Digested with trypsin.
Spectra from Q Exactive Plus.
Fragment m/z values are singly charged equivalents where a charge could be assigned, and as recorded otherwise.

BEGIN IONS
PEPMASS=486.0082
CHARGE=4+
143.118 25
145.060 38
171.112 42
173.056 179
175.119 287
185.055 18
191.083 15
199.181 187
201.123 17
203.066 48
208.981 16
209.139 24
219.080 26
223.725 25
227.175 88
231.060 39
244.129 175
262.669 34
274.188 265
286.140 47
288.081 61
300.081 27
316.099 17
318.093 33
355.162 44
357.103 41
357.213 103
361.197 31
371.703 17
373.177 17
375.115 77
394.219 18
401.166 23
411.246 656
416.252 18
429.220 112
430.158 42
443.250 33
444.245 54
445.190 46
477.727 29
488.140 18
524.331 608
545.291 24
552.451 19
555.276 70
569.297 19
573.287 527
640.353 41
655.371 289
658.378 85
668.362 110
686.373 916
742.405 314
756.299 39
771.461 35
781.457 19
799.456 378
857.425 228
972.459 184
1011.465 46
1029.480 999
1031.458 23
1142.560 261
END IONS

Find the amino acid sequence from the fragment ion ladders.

Neutral mass 1940.004 Da (precursor m/z 486.0082, 4+).

y ladder as read from the C-terminus, with water plus a proton (19.018) as the base:
y1 175.119: +156.101 = R
y2 274.188: +99.069 = V
y3 411.246: +137.058 = H
y4 524.331: +113.085 = L/I
y5 655.371: +131.040 = M
y6 742.405: +87.034 = S
y7 857.425: +115.020 = D
y8 972.459: +115.034 = D
y9 1029.480: +57.021 = G
y10 1142.560: +113.080 = L/I
From the last y ion to the whole peptide (MH+): 798.45 = a stretch of undetermined residues

b series (read from the N-terminus; start 1.007, a proton):
b2 244.129: +243.122 = a gap that may be D + K, or R + S (this step gives no order)
b4 444.245: +200.116 = a gap that may be L/I + S, or T + V (this step gives no order)
b5 573.287: +129.042 = E
b6 686.373: +113.086 = L/I
b7 799.456: +113.083 = L/I

So far the sequence reads [gap 243.122][gap 200.116]ELLLGDDSMLHVR, with masses in place of the unread parts. Each L may be isoleucine.

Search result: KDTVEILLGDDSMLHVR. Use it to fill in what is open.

- KD: calculated 243.122, observed 243.122
- TV: calculated 200.116, observed 200.116
Its calculated mass is 1940.004 Da, and the precursor gives 1940.004.

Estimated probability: 99%
Interpreted peaks: 1029.480 y9, 686.373 b6, 411.246 y3, 524.331 y4, 573.287 b5, 799.456 b7, 742.405 y6, 655.371 y5, 175.119 y1, 274.188 y2, 1142.560 y10, 857.425 y7, 199.181 int. IL-CO, 972.459 y8, 173.056 int. GD, 244.129 b2, 429.220 y7(2+), 668.362 b6-H2O, 227.175 int. IL, 658.378 a6, 375.115 int. GDDS, 555.276 b5-H2O, 288.081 int. GDD, 444.245 b4, 203.066 int. DS, 286.140 int. LGD, 445.190 int. DTVE, 1011.465 y9-H2O, 171.112 int. LG, 231.060 int. DD, 145.060 int. GD-CO, 771.461 a7, 262.669 y4(2+), 318.093 int. DDS, 443.250 int. TVEI, 477.727 y8-H2O(2+), 300.081 int. DDS-H2O, 219.080 int. SM, 143.118 int. LG-CO, 545.291 a5, 401.166 int. LGDD, 394.219 y3-NH3, 416.252 a4, 185.055 int. DS-H2O, 201.123 int. TV, 371.703 y6(2+), 191.083 int. SM-CO